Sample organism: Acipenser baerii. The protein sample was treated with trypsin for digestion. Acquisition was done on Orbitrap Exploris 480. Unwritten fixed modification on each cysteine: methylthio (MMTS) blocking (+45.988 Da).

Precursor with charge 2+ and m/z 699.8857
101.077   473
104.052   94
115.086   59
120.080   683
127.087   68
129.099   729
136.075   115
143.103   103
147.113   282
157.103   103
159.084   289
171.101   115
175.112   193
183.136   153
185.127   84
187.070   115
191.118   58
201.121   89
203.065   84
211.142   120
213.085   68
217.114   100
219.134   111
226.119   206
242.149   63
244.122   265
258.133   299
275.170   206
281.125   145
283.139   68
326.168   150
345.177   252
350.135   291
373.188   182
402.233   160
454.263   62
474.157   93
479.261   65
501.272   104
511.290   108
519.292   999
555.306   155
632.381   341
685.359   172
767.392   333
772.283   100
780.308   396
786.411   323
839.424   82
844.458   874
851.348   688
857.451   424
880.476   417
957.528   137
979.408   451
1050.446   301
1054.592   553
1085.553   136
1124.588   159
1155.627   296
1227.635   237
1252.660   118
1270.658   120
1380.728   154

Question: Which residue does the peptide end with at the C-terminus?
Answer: K, lysine.

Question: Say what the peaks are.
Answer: immonium F (120.08) | y1 (147.11) | int(PL) (211.14) | int(PD) (213.09) | b2-H2O (226.12) | y2 (275.17) | int(LPD) (326.17) | b3 (345.18) | int(PFQ) (373.19) | y4 (519.29) | b5 (555.31) | y5 (632.38) | b7 (767.39) | y7 (844.46) | b8 (880.48) | y8 (957.53) | y9 (1054.59) | b10 (1124.59) | y10 (1155.63) | b11 (1252.66) | y11 (1270.66)

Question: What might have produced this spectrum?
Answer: KDTPLPDIPFQK
Match probability: 0.99
Other possibilities: none

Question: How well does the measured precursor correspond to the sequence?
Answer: From the calculated m/z, 699.8850, an error of +1.0 ppm follows.

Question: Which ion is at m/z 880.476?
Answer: The annotation at m/z 880.476 is b8, which stands for the first 8 residues (KDTPLPDI), charge 1+.

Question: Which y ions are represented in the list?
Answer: y1, y2, y4, y5, y7, y8, y9, y10 and y11.